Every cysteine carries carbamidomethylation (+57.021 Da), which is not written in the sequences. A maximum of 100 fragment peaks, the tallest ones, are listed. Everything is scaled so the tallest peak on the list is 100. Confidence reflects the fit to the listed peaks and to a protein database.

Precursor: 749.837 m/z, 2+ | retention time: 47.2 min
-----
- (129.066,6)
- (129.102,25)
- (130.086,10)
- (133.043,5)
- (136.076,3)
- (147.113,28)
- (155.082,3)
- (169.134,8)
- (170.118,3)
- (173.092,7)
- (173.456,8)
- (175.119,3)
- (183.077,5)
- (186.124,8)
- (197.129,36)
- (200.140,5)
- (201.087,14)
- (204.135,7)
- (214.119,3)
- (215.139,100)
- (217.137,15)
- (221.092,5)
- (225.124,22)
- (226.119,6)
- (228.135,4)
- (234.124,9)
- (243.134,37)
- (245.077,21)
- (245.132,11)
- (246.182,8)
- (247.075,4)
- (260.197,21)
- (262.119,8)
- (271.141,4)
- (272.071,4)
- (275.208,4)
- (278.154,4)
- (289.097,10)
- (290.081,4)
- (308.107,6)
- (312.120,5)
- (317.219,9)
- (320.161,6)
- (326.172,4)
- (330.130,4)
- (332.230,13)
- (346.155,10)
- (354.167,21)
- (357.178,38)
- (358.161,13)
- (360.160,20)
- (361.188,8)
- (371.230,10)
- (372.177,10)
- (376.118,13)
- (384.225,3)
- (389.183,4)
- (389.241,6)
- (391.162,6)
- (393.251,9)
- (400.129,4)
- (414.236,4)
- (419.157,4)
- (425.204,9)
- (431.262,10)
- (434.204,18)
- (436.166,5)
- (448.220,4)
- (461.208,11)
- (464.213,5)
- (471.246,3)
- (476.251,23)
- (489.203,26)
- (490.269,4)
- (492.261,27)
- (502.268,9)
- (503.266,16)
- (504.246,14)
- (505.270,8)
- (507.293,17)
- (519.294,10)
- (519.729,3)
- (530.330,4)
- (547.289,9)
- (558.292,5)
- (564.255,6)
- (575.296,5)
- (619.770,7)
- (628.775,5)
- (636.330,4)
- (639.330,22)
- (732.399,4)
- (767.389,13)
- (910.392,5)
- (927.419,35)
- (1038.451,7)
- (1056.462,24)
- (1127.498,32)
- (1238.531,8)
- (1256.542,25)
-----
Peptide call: EIEAECQFCGKK, 99%
Calculated monoisotopic mass: 1497.6592 Da | Explained intensity: 51% | Backbone bonds with an ion: 10 of 11 | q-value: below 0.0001 | Taxon: Fusobacterium nucleatum | Stretches of unproven order: E1-I2
Peaks accounted for: {"y1-H2O": 129.102, "y1-NH3": 130.086, "Imm-C(cam)": 133.043, "y1": 147.113, "internal EA-CO": 173.092, "internal EA-H2O": 183.077, "internal GK": 186.124, "internal EA": 201.087, "a2": 215.139, "b2-H2O": 225.124, "b2": 243.134, "internal EC-H2O": 272.071, "y2": 275.208, "internal CQ": 289.097, "internal EC": 290.081, "internal FC": 308.107, "internal EAE-H2O": 312.120, "internal EAE": 330.130, "y3": 332.230, "internal CGK": 346.155, "b3-H2O": 354.167, "b3": 372.177, "b4-H2O": 425.204, "internal CQF": 436.166, "y7++": 464.213, "y4": 492.261, "y8-H2O++": 519.729, "y9++": 564.255, "y10-H2O++": 619.770, "y10++": 628.775, "y5": 639.330, "y6": 767.389, "y7-NH3": 910.392, "y7": 927.419, "y8-H2O": 1038.451, "y8": 1056.462, "y9": 1127.498, "y10-H2O": 1238.531, "y10": 1256.542}

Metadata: The material is from Fusobacterium nucleatum subsp. nucleatum ATCC 23726. Sample conditions: strain: ATCC 23726; material: cells; genome: NZ_CP028109.1. The digestion used trypsin. Fragmentation was carried out by HCD, with Orbitrap Fusion as the instrument.